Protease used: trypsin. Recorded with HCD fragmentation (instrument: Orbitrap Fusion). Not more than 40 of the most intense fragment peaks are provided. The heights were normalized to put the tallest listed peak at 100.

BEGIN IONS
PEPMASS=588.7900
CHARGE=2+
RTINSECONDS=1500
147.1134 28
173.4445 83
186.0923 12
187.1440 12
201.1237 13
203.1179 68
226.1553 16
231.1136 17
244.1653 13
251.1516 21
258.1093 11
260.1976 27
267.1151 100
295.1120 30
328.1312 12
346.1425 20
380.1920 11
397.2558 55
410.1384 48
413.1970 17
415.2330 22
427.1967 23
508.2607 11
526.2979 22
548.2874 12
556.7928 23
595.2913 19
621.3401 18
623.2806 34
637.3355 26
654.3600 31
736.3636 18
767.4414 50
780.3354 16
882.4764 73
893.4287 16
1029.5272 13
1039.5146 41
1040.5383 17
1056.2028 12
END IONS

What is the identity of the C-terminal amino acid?
Lysine, i.e. K.

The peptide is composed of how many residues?
Residue count: 9.

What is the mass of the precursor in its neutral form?
1175.565 Da; that is (m/z − 1.00728) times 2.

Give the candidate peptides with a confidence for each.
M[Oxidation]FDIQEHLK - secure

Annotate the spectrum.
- y1, 147.1134
- y2, 260.1976
- y3, 397.2558
- y4, 526.2979
- y5, 654.3600
- y6, 767.4414
- y7, 882.4764
- y8, 1029.5272
- b2, 295.1120
- b3, 410.1384
- b6, 780.3354
- y5-NH3, 637.3355
- b2-CH4SO, 231.1136
- b3-CH4SO, 346.1425
- a2, 267.1151
- prec-CH4SO 2+, 556.7928
- int(HL), 251.1516
- int(QE), 258.1093
- int(EHL), 380.1920

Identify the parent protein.
UvrABC system protein C (uvrC, Q180Q8), residues 1 to 9.